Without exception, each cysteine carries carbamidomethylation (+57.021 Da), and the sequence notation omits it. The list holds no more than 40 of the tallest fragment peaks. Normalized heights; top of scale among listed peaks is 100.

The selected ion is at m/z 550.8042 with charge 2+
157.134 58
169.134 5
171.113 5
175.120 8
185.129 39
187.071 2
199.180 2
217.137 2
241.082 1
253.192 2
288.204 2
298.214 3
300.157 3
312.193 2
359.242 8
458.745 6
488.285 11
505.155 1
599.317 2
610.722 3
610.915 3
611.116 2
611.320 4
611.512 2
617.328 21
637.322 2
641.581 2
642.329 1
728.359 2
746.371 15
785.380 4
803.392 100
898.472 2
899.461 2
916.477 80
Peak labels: 175.120 -> y1; 288.204 -> y2; 359.242 -> y3; 488.285 -> y4; 617.328 -> y5; 746.371 -> y6; 803.392 -> y7; 916.477 -> y8; 458.745 -> y8^2+; 185.129 -> b2; 298.214 -> b3; 599.317 -> y5-H2O; 728.359 -> y6-H2O; 785.380 -> y7-H2O; 898.472 -> y8-H2O; 157.134 -> a2; 171.113 -> internal-LG; 187.071 -> internal-GQ[+0.9840]; 300.157 -> internal-LGQ[+0.9840]
Ranked matches:
1. AILGQ[+0.9840]EEALR, 0.99
Mods: deamidation on Q5
Elemental formula: C47H81N13O17
Monoisotopic mass: 1099.5873 Da
Mass error: +5.9 ppm
Intensity explained: 91%
Bond coverage: 8 of 9
Protein match: Rhophilin-1 (RHPN1, Q8TCX5)
Species: Homo sapiens

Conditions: The material is from Homo sapiens. Digestion enzyme: trypsin. Fragmented by HCD.